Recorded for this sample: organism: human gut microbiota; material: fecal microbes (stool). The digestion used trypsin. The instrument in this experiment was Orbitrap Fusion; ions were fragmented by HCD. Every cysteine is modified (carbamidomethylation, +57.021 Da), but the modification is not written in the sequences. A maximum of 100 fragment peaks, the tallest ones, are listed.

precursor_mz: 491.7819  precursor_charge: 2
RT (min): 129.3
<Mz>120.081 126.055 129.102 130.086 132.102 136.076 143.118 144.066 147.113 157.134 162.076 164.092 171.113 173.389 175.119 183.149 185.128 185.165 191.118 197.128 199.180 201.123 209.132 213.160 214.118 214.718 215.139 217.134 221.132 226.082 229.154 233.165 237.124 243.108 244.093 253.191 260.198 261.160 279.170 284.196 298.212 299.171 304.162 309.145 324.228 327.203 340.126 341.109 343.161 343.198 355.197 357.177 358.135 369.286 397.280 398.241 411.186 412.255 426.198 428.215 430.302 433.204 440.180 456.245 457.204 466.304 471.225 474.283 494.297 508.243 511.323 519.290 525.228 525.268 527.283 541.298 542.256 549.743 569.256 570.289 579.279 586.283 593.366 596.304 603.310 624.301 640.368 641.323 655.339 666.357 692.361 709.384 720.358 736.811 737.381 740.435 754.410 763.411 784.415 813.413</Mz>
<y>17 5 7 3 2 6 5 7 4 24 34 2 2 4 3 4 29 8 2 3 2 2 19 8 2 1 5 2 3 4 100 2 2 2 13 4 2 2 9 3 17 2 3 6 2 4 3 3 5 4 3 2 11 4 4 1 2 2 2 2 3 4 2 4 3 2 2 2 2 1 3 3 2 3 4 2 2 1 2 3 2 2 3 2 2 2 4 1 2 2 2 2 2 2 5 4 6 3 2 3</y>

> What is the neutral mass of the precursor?
Neutral mass: 981.549 Da; formula: (m/z − 1.00728) × 2.

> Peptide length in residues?
The peptide is 9 residues long.

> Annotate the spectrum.
132.10 = y1 +L, 229.15 = y2 +P, 343.20 = y3 +N, 586.28 = y5 +NE, 185.13 = b2 +LA, 298.21 = b3 +L, 397.28 = b4 +V, 511.32 = b5 +N, 640.37 = b6 +E, 754.41 = b7 +N, 569.26 = y5-NH3, 494.30 = b5-NH3, 737.38 = b7-NH3, 157.13 = a2, 369.29 = a4, 284.20 = int. ALV, 327.20 = int. LVN, 340.13 = int. NEN-H2O, 343.16 = int. VNE, 358.14 = int. NEN, 398.24 = int. ALVN, 456.25 = int. LVNE, 457.20 = int. VNEN

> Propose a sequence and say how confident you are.
LALVNENPL 99%